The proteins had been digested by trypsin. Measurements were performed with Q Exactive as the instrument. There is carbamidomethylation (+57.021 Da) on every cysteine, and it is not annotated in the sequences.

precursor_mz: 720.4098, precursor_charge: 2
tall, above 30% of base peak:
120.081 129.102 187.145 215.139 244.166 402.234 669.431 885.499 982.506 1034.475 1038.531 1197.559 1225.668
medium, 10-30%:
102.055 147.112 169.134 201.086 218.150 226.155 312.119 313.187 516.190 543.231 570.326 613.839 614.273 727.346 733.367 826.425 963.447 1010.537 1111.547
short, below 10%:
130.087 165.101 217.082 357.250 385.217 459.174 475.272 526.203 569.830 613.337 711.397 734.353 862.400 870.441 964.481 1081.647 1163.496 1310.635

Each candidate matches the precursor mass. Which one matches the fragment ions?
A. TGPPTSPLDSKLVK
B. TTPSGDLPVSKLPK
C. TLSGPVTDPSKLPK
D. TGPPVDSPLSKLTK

Best fit: C
Matched b and y ions by option: 1 for A, 3 for B, 9 for C and 1 for D.

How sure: high, 99%
Peaks accounted for:
m/z 147.11: y1
m/z 244.17: y2
m/z 357.25: y3
m/z 669.43: y6
m/z 885.50: y8
m/z 569.83: y11++
m/z 1225.67: y12
m/z 613.34: y12++
m/z 215.14: b2
m/z 129.10: y1-H2O
m/z 130.09: y1-NH3
m/z 226.16: y2-H2O
m/z 187.15: a2
m/z 711.40: parent-H2O++
m/z 313.19: PSK internal